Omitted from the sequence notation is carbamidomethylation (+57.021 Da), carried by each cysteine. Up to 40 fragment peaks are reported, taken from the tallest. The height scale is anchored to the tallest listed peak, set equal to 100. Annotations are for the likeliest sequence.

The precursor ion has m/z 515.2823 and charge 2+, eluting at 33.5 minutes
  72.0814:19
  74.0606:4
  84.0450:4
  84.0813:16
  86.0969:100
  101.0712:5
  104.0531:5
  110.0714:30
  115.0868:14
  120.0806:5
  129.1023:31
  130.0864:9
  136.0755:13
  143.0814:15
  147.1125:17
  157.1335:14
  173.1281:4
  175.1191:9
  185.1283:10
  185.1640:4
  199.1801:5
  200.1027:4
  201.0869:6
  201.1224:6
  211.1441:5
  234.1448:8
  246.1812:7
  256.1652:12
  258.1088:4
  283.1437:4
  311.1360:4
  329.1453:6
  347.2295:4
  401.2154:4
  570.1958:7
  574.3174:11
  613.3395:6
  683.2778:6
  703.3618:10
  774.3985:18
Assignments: 86.0969 -> imm. L/I, 129.1023 -> y1-H2O, 72.0814 -> imm. V, 774.3985 -> y7, 147.1125 -> y1, 84.0813 -> imm. K-NH3, 143.0814 -> b2, 157.1335 -> int AL-CO, 115.0868 -> a2, 256.1652 -> b3, 574.3174 -> y5, 185.1283 -> int AL, 703.3618 -> y6, 130.0864 -> y1-NH3, 246.1812 -> y2, 201.0869 -> int AE, 329.1453 -> int EAQ, 101.0712 -> imm. Q, 200.1027 -> int AQ, 84.0450 -> imm. E-H2O, 311.1360 -> int EAQ-H2O, 258.1088 -> int QE
Candidate sequences: {"AALAEAQEVK": "99%"}
Formula: C44H76N12O16; Theoretical neutral mass: 1028.5502 Da; Intensity explained: 73%; Bonds covered: 6 of 9; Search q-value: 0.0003; Precursor neutral mass: 1028.550 Da; Residues the ladder does not order: A6-E8

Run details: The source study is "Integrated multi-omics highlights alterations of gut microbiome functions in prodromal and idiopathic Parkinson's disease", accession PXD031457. Digestion was done with trypsin. MS instrument: Q Exactive HF.